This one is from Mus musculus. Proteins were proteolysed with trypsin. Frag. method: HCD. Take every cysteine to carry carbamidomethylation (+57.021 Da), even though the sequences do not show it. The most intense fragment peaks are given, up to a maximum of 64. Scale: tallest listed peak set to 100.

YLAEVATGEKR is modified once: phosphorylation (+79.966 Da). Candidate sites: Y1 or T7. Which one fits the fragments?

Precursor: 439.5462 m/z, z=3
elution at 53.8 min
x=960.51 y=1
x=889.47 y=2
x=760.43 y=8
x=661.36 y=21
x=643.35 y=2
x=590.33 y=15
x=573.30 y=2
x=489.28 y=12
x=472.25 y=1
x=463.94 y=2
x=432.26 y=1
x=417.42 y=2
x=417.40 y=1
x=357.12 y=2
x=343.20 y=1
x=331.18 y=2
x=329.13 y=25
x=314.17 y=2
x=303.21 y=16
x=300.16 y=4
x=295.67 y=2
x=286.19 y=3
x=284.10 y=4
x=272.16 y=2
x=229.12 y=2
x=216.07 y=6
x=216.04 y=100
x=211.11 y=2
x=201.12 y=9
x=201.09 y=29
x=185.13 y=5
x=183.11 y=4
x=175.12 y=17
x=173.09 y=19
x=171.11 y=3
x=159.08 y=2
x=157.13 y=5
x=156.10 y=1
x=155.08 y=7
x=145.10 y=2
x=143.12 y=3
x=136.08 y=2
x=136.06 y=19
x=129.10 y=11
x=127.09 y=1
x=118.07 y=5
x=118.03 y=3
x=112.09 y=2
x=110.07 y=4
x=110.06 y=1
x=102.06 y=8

The peptide is Y[Phospho]LAEVATGEKR, with the modification on Y1. Ion(s) y5+ at 590.33, y6+ at 661.36 and y7+ at 760.43: match for Y1, no match for T7.

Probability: 98%
Marked peaks:
* 102.06 = immonium E
* 112.09 = immonium R-NH3
* 136.08 = immonium Y
* 143.12 = VA-CO internal
* 145.10 = AT-CO internal
* 155.08 = AT-H2O internal
* 157.13 = LA-CO internal
* 159.08 = TG internal
* 171.11 = VA internal
* 173.09 = AT internal
* 175.12 = y1+
* 185.13 = LA internal
* 201.09 = AE internal
* 201.12 = EV-CO internal
* 211.11 = EV-H2O internal
* 216.04 = a1+
* 229.12 = EV internal
* 272.16 = VAT internal
* 286.19 = y2-NH3+
* 295.67 = y5++
* 300.16 = AEV internal
* 303.21 = y2+
* 314.17 = LAE internal
* 329.13 = a2+
* 331.18 = y6++
* 357.12 = b2+
* 432.26 = y3+
* 472.25 = y4-NH3+
* 489.28 = y4+
* 573.30 = y5-NH3+
* 590.33 = y5+
* 643.35 = y6-H2O+
* 661.36 = y6+
* 760.43 = y7+
* 889.47 = y8+
* 960.51 = y9+